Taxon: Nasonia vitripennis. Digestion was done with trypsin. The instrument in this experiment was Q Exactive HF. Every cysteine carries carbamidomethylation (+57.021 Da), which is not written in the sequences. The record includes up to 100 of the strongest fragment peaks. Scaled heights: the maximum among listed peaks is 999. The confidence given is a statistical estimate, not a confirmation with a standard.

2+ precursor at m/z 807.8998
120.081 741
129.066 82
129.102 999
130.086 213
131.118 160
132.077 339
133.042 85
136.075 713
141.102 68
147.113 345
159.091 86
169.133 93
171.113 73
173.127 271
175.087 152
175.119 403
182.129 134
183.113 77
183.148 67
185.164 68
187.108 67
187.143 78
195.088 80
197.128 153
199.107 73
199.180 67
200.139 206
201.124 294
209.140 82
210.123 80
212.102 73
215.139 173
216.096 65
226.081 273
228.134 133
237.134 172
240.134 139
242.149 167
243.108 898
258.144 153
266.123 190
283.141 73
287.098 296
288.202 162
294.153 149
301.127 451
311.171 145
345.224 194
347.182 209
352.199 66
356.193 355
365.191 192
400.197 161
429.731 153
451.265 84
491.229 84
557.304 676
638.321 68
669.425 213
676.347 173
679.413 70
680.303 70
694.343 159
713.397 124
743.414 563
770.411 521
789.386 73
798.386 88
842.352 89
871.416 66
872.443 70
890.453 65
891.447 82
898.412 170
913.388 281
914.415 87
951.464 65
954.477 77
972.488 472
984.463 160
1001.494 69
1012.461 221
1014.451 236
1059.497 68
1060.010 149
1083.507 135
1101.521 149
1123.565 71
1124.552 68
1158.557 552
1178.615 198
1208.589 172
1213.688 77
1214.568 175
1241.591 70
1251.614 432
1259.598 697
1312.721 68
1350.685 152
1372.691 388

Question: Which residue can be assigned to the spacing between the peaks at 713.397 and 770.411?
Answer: A gap of 57.014 fits glycine (G), residue mass 57.021.

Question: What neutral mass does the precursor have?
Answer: Using (m/z − 1.00728) × 2, the mass is 1613.785 Da.

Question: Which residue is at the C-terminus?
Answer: R, that is, arginine.

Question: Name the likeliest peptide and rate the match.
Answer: NQLTGEW[Oxidation]GGVPDVAR (confidence 90%)

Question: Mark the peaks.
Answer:
  243.108 b2
  1259.598 y12
  557.304 y5
  1158.557 y11
  770.411 y8
  972.488 y9
  175.119 y1
  1372.691 y13
  356.193 b3
  226.081 b2-NH3
  345.224 y3
  1101.521 y10
  311.171 int. GGVP
  713.397 y7
  159.091 immonium W
  954.477 y9-H2O
  1241.591 y12-H2O

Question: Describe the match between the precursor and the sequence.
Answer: Calc. m/z 807.8972, error +3.3 ppm.

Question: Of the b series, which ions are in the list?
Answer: b2 and b3.